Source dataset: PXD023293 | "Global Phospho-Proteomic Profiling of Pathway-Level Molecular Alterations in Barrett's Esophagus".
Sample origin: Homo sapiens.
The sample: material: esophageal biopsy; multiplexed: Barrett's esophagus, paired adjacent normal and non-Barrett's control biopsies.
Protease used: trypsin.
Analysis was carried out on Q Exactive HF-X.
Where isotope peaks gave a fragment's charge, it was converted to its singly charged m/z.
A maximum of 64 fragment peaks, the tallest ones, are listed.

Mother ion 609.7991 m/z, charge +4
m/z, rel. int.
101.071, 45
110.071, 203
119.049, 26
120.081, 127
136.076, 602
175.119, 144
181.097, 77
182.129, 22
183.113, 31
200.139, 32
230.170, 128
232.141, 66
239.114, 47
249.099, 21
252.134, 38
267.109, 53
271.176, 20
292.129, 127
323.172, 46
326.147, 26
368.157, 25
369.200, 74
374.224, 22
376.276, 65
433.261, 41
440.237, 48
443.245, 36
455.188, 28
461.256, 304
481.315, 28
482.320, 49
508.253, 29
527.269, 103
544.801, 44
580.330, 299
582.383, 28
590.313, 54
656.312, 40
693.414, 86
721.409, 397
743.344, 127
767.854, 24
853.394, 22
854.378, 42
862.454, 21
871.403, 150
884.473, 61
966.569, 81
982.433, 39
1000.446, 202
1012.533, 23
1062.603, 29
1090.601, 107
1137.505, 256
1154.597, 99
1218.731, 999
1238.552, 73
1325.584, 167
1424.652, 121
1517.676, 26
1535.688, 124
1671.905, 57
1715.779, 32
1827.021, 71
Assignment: [TMT6plex]-SGSFIYQVSTHEQSESAHGR
Assignment confidence: 0.50
Runners-up: [TMT6plex]-SGSFLYQVSTHEQSESAHGR (confidence 0.50)
The I/L forms fit the peaks equally well.
Matched peaks (first sequence):
imm. Y	136.08
b5	721.41
b3	461.26
y10	1137.51
imm. H	110.07
y9	1000.45
y12	1325.58
y8	871.40
y1	175.12
whole tag	230.17
imm. F	120.08
y7	743.34
int YQ	292.13
y14-NH3	1535.69
y13	1424.65
y5	527.27
a5	693.41
y3	369.20
y11	1238.55
y2	232.14
b6	884.47
b4-H2O	590.31
int HE	267.11
y4	440.24
int TH	239.11
imm. Q	101.07
y8-NH3	854.38
a3	433.26
y6	656.31
y9-H2O	982.43
b3-H2O	443.25
y15	1715.78
int STHE	455.19
int STH	326.15
int THE	368.16
y14-H2O^2+	767.85
b7	1012.53
y8-H2O	853.39
b2	374.22
int HE-H2O	249.10